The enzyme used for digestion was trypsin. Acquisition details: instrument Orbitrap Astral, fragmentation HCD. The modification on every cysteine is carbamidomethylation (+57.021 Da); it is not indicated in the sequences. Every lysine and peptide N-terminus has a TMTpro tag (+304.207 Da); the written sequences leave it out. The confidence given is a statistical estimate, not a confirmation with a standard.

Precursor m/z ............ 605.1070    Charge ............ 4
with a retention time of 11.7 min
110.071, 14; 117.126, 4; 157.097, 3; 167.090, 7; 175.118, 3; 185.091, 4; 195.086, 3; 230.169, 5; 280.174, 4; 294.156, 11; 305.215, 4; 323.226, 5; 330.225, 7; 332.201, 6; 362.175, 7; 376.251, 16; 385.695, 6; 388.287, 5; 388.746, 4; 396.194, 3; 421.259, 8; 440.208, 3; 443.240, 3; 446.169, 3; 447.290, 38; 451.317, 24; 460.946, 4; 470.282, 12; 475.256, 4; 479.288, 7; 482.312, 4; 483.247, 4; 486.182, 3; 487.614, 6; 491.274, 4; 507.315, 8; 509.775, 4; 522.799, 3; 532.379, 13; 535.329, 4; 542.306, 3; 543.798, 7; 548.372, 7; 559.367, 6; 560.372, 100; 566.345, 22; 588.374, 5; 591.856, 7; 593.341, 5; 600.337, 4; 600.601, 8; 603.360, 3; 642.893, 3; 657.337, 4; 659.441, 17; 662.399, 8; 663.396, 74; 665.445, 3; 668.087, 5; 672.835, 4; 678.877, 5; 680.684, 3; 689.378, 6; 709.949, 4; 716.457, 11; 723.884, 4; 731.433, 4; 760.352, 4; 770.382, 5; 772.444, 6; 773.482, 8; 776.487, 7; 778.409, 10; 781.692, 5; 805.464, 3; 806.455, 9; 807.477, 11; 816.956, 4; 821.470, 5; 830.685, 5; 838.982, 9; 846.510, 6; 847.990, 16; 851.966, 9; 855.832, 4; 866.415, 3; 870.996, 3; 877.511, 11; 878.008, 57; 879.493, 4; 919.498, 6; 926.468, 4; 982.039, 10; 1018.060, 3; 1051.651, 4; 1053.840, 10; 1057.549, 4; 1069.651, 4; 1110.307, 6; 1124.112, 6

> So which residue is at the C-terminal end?
It is lysine (K).

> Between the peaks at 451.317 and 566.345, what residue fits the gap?
The residue mass of aspartate (D) is 115.027, which matches the gap of 115.028.

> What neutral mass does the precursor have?
The neutral mass is 2416.399 Da, from (m/z − 1.00728) × 4.

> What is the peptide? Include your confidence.
AALVGGTTM[Oxidation]IIGHVLPDK (0.99)

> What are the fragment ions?
451.317 y1; 566.345 y2; 663.396 y3; 332.201 y3++; 776.487 y4; 388.746 y4++; 1069.651 y7; 535.329 y7++; 591.856 y8++; 772.444 y11++; 376.251 b1; 447.290 b2; 560.372 b3; 659.441 b4; 716.457 b5; 773.482 b6; 821.470 b14++; 878.008 b15++; 870.996 y14-H2O++; 532.379 a3; 600.601 parent-H2O++++; 157.097 internal VG; 195.086 internal GH; 294.156 internal GHV; 362.175 internal TM[Oxidation]I; 475.256 internal TM[Oxidation]II; 110.071 H immonium; 305.215 cleaved tag